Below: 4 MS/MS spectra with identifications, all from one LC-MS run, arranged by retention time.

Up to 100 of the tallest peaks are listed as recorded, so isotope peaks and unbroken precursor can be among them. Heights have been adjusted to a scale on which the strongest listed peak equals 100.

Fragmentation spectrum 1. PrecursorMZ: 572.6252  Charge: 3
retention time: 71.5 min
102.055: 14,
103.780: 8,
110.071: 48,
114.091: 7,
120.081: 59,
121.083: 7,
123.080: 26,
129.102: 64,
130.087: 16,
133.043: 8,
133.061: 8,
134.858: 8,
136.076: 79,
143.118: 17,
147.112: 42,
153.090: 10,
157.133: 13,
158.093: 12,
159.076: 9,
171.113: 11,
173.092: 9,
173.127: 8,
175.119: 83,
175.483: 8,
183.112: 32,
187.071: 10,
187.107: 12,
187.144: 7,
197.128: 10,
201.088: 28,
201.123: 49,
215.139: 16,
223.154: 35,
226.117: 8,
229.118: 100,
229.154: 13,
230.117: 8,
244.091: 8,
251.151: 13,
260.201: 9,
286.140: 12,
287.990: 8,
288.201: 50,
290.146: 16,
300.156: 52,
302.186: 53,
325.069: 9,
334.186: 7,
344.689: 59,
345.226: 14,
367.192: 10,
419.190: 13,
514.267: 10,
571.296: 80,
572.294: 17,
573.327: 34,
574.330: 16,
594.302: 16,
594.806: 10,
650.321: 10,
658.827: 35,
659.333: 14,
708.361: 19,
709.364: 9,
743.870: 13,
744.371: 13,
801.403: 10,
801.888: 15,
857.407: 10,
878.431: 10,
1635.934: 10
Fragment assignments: 102.055 is E immonium, 158.093 is y1-17, 175.119 is y1, 201.123 is a2, 229.118 is b2, 286.140 is DAV internal, 290.146 is y2, 300.156 is b3, 344.689 is y5(2+), 419.190 is y3, 572.294 is p(3+), 594.302 is y10(2+), 594.806 is y10(2+)+i, 650.321 is y11-17(2+), 658.827 is y11(2+), 659.333 is y11(2+)+i, 708.361 is y12(2+), 743.870 is y13(2+), 744.371 is y13(2+)+i, 801.403 is y14(2+), 857.407 is y7-17
Peptide call: LDAVEAELADLREDR isolated at M+1 (99%)
Matched intensity: 36%
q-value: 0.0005

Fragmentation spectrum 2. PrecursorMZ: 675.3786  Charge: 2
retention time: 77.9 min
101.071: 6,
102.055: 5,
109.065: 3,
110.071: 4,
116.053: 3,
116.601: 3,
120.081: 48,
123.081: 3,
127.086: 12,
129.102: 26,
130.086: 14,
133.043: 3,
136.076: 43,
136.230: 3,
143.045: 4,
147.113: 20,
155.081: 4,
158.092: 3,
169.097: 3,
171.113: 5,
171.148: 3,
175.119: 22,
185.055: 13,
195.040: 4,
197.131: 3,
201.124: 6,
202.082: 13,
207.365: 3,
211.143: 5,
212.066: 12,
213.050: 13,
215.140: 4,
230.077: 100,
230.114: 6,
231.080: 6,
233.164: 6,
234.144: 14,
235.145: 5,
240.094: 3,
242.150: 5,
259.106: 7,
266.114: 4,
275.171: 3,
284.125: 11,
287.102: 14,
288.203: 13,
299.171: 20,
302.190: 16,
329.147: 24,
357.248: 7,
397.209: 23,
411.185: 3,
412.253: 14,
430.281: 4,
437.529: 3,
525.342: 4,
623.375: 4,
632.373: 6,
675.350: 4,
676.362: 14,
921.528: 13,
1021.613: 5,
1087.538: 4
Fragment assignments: 101.071 is Q immonium, 129.102 is y1-18, 130.086 is y1-17, 136.076 is Y immonium, 147.113 is y1, 171.113 is GL internal, 202.082 is a2, 212.066 is b2-18, 213.050 is b2-17, 230.077 is b2, 231.080 is b2+i, 234.144 is y2, 235.145 is y2+i, 242.150 is LQ internal, 299.171 is GLQ internal, 329.147 is b3, 397.209 is y3, 411.185 is b4-17, 412.253 is GLQL internal, 623.375 is y5, 921.528 is y8
Peptide call: DNVVGLQLIYSK isolated at M+1 (99%)
Matched intensity: 56%
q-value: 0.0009

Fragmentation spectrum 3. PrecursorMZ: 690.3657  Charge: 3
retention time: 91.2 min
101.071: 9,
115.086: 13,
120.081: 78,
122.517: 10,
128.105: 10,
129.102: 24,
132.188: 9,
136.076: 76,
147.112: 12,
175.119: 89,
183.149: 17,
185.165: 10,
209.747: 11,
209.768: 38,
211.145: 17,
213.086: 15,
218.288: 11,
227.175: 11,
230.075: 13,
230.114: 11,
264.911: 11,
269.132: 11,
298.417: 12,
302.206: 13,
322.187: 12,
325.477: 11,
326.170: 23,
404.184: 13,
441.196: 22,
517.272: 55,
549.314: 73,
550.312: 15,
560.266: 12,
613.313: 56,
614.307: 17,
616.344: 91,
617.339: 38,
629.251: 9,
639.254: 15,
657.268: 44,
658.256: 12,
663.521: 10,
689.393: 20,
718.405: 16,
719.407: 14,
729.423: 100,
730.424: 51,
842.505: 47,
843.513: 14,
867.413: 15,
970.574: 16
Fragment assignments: 101.071 is Q immonium, 175.119 is y1, 183.149 is PL-28 internal, 211.145 is PL internal, 213.086 is b2, 227.175 is LI internal, 230.075 is ND internal, 230.114 is TQ internal, 326.170 is b3, 404.184 is y3, 441.196 is b4, 517.272 is y4, 616.344 is y5, 639.254 is b6-18, 657.268 is b6, 729.423 is y6, 730.424 is y6+i, 842.505 is y7, 843.513 is y7+i, 867.413 is b8, 970.574 is y8
Peptide call: DPLDSEPITQQLIVINDR isolated at M+3 (98%)
Matched intensity: 51%
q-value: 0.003

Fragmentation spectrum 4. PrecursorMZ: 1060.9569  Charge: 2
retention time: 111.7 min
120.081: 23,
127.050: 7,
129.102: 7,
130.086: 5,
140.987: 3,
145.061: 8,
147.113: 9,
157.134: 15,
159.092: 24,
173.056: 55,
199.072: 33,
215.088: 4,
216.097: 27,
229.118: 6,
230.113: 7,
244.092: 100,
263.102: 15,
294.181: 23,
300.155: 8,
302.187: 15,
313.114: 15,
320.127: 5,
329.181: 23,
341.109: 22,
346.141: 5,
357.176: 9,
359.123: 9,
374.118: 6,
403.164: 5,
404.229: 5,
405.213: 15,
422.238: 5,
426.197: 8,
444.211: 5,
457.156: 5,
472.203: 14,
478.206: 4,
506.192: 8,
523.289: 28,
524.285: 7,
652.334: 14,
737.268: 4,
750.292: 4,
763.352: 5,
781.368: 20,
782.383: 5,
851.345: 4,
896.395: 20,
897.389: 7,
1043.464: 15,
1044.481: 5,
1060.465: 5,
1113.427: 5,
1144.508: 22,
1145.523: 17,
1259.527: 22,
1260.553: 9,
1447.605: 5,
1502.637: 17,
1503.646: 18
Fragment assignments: 120.081 is F immonium, 129.102 is y1-18, 130.086 is y1-17, 145.061 is a2, 147.113 is y1, 159.092 is W immonium, 173.056 is b2, 216.097 is a3, 229.118 is ID internal, 230.113 is TQ internal, 244.092 is b3, 263.102 is DF internal, 294.181 is y2, 300.155 is AID internal, 329.181 is a4, 357.176 is b4, 374.118 is DEE internal, 404.229 is y3-18, 405.213 is y3-17, 422.238 is y3, 444.211 is a5, 472.203 is b5, 523.289 is y4, 652.334 is y5, 763.352 is y6-18, 781.368 is y6, 896.395 is y7, 1043.464 is y8, 1144.508 is y9, 1259.527 is y10, 1502.637 is y12, 1503.646 is y12+i
Peptide call: N(deam)GAIDFGWDTFDEETQFK (98%)
Matched intensity: 71%
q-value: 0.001

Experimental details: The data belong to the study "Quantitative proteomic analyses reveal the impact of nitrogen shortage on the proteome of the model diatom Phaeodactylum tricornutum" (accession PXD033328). Sample: Phaeodactylum tricornutum. The sample: strain: Pt1 CCMP2561; material: cells; time: 7 days. Digestion: trypsin. Fragment spectra were generated by HCD and measured on Q Exactive HF.